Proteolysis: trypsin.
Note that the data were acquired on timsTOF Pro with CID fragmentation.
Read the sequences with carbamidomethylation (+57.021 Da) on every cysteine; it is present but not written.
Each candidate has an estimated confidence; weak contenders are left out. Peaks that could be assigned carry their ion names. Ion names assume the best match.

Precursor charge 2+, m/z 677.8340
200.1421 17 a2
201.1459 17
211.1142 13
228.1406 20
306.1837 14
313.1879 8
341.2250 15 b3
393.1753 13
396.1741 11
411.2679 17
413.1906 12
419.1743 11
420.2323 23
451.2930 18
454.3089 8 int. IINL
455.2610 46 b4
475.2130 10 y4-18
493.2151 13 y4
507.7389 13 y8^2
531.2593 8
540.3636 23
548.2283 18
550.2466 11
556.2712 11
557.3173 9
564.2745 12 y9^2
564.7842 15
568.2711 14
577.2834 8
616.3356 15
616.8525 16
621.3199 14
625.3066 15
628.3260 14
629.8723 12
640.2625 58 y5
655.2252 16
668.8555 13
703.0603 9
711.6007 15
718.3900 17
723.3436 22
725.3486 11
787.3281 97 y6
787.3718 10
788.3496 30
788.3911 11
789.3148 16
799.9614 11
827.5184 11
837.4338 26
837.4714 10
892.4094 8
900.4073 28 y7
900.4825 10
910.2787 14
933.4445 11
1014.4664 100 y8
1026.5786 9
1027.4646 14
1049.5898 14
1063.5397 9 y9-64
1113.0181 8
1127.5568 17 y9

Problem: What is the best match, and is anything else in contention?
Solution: NIINLFM[+15.9949]TCGR
Match probability: 99%

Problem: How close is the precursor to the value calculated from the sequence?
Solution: Calculated m/z: 677.8339; error: +0.1 ppm.

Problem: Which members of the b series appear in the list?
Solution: b3 and b4.

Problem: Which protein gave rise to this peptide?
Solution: Bifunctional inhibitor/lipid-transfer protein/seed storage 2S albumin superfamily protein (At4g22505, F4JLV7), residues 511 to 521; number of other genes with the same peptide: 2.

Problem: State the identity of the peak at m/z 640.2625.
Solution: The signal at m/z 640.2625 corresponds to y5, namely the last 5 residues (MTCGR), charge 1+.